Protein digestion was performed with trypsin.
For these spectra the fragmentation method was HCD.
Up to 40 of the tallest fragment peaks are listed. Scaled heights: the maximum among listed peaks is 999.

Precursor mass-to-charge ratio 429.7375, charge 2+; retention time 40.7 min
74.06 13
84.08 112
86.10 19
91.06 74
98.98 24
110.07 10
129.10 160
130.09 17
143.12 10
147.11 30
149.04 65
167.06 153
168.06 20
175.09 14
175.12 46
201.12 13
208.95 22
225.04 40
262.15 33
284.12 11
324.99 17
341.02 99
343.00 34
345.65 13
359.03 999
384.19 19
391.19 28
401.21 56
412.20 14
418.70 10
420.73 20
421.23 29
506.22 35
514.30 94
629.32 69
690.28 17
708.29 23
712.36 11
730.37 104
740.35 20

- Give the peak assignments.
  74.06  immonium T
84.08  immonium K-NH3
86.10  immonium L/I
175.12  y1
384.19  y3-NH3
401.21  y3
420.73  precursor-H2O^2
421.23  precursor-NH3^2
514.30  y4
629.32  y5
712.36  y6-H2O
730.37  y6

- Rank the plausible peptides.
  KTDIPER
Conf.: 99%

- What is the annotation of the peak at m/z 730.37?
  The annotation at m/z 730.37 is y6, which stands for the last 6 residues (TDIPER), charge 1+.

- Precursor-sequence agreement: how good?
  The error is -0.3 ppm relative to the theoretical m/z of 429.7376.

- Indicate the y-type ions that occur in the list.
  y1, y3, y4, y5 and y6.